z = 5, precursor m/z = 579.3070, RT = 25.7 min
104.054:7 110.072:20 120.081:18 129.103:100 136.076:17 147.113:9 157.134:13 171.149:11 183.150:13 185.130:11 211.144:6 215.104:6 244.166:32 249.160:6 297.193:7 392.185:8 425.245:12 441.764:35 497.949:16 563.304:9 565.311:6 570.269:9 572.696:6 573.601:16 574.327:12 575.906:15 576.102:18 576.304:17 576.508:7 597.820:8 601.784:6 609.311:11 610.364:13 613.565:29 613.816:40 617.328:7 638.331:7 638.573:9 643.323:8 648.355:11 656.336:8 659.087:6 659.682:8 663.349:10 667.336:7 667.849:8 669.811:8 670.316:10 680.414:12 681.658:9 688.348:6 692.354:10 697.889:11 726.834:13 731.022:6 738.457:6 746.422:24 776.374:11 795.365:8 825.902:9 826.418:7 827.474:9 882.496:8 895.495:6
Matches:
  KVVDPAKIDYLVVNHVEM[+15.9949]DHSGSVPK - 0.90
Formula: C128H206N34O40S
Monoisotopic mass: 2891.4851 Da
Intensity explained: 45%
Bonds covered: 11 of 25
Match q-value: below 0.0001
From protein: Flavorubredoxin (SAMN02745219_01640, A0A1M6G5M6)
Observed mass: 2891.499 Da
Order not shown by the fragments: K1-A6, I8-Y10, H15-M18, D19-H20, S21-V24
Fragment annotation:
104.054 7 imm(M)
110.072 20 imm(H)
120.081 18 unknown
129.103 100 y1-H2O
136.076 17 imm(Y)
147.113 9 y1
157.134 13 unknown
171.149 11 unknown
183.150 13 unknown
185.130 11 unknown
211.144 6 b2-NH3
215.104 6 unknown
244.166 32 y2
249.160 6 unknown
297.193 7 internal-PAK
392.185 8 internal-IDY
425.245 12 b4-NH3
441.764 35 unknown
497.949 16 unknown
563.304 9 unknown
565.311 6 b10²⁺
570.269 9 unknown
572.696 6 unknown
573.601 16 unknown
574.327 12 y6
575.906 15 prec-NH3⁵⁺
576.102 18 prec-NH3⁵⁺ M+1
576.304 17 prec-NH3⁵⁺ M+2
576.508 7 prec-NH3⁵⁺ M+3
597.820 8 unknown
601.784 6 unknown
609.311 11 unknown
610.364 13 b6
613.565 29 unknown
613.816 40 unknown
617.328 7 unknown
638.331 7 unknown
638.573 9 unknown
643.323 8 unknown
648.355 11 unknown
656.336 8 unknown
659.087 6 unknown
659.682 8 unknown
663.349 10 unknown
667.336 7 unknown
667.849 8 unknown
669.811 8 y12²⁺
670.316 10 y12²⁺ M+1
680.414 12 unknown
681.658 9 unknown
688.348 6 unknown
692.354 10 unknown
697.889 11 unknown
726.834 13 y13²⁺
731.022 6 unknown
738.457 6 b7
746.422 24 unknown
776.374 11 y14²⁺
795.365 8 unknown
825.902 9 y15²⁺
826.418 7 y8
827.474 9 unknown
882.496 8 unknown
895.495 6 unknown

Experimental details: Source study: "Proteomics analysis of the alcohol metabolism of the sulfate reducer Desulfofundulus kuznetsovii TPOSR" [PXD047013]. The sample originates from Desulfofundulus sp. TPOSR. Conditions of this sample: strain: TPOSR (DSM 110707); genome: GCF_011393055.1; material: cells; treatment: lactate (20 mM) as electron donor; time: mid-exponential phase. Enzymatic digestion was performed using trypsin. The instrument in this experiment was Orbitrap Exploris 480; ions were fragmented by HCD.